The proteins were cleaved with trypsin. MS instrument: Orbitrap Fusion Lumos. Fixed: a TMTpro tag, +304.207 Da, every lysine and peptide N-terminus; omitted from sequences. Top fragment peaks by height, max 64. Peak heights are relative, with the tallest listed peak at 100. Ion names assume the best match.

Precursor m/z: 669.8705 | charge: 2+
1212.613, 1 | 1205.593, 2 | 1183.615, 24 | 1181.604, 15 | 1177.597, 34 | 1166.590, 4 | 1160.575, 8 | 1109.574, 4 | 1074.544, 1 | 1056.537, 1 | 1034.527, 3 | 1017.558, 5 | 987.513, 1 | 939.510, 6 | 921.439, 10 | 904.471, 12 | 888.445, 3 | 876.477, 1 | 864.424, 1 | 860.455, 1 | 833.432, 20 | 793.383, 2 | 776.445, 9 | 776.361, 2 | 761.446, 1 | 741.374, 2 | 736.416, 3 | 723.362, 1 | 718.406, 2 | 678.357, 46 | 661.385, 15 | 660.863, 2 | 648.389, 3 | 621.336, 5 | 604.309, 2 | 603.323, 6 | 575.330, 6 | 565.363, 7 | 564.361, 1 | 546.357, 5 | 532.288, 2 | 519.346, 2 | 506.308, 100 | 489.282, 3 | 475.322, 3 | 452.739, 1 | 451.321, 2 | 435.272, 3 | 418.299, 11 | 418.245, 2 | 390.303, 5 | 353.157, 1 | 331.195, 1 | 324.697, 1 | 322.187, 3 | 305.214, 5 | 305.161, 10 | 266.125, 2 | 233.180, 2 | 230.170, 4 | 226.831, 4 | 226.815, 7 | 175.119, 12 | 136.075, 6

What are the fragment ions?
[(175.119, "y1"), (305.161, "y2-17"), (305.214, "cleaved tag"), (322.187, "y2"), (390.303, "a1"), (418.245, "y3-17"), (418.299, "b1"), (435.272, "y3"), (475.322, "b2"), (489.282, "y4-17"), (506.308, "y4"), (546.357, "b3"), (604.309, "y5-17"), (621.336, "y5"), (660.863, "p-18^2"), (661.385, "b4"), (678.357, "y6"), (718.406, "b5"), (776.361, "y7-17"), (793.383, "y7"), (833.432, "b6"), (864.424, "y8"), (876.477, "a7"), (904.471, "b7"), (921.439, "y9"), (1017.558, "b8")]

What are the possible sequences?
LGADGN(deam)ALFR, high